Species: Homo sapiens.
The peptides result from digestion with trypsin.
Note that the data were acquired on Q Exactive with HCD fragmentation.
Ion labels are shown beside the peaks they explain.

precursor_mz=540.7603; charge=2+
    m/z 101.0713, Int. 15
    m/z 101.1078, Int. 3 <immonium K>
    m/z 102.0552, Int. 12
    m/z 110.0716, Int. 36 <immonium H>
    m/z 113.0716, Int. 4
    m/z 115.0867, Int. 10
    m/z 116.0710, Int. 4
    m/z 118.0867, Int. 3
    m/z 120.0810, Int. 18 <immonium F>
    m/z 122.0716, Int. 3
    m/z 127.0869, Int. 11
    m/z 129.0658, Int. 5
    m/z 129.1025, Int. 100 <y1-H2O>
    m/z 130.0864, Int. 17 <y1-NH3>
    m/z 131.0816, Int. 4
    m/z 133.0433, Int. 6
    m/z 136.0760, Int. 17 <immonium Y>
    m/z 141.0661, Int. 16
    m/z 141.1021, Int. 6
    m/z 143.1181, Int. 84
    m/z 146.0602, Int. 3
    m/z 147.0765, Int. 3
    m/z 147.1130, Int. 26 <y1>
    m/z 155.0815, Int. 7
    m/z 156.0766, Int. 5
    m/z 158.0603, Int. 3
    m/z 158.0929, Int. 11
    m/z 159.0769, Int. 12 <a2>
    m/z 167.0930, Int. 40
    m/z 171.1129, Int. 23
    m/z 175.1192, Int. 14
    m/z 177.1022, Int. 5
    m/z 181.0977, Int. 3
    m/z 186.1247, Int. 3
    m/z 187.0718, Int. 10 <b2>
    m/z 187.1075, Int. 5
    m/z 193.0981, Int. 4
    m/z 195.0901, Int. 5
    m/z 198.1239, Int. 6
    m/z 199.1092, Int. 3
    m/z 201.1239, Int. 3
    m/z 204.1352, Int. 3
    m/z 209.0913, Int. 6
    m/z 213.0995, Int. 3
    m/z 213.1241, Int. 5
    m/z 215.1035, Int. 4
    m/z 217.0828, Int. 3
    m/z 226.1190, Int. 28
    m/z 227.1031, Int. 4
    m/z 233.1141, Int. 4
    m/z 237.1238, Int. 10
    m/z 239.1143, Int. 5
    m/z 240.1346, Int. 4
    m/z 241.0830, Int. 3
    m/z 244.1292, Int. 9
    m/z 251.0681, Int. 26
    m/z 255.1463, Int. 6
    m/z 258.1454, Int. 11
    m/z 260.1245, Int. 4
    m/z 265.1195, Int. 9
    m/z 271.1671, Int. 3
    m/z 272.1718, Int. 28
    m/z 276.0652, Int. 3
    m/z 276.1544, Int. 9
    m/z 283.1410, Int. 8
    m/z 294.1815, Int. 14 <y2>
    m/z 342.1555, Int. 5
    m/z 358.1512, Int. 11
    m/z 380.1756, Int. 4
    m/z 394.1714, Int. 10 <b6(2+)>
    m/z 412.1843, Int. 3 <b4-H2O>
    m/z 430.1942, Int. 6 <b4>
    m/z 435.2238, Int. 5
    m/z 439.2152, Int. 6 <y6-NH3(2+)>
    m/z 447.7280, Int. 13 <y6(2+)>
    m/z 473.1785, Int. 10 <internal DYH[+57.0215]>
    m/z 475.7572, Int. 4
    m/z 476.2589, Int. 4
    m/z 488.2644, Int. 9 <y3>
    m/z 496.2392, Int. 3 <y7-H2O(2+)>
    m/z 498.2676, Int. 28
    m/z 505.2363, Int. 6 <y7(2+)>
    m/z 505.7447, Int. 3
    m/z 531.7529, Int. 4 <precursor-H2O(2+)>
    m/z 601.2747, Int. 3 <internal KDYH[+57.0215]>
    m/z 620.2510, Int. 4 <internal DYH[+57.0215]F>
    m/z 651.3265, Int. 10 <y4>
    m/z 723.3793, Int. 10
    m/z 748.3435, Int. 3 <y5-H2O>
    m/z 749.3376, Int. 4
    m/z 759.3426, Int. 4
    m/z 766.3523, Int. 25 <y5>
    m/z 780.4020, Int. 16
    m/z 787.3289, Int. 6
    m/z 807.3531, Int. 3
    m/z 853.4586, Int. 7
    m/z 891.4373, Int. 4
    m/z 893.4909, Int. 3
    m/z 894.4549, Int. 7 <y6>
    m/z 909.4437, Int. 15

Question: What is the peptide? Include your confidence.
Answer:
* ADKDYH[+57.0215]FK | 90%

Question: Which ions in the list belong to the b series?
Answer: b2, b4 and b6.

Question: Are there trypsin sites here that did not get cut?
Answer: The number of missed sites is 1: after K3.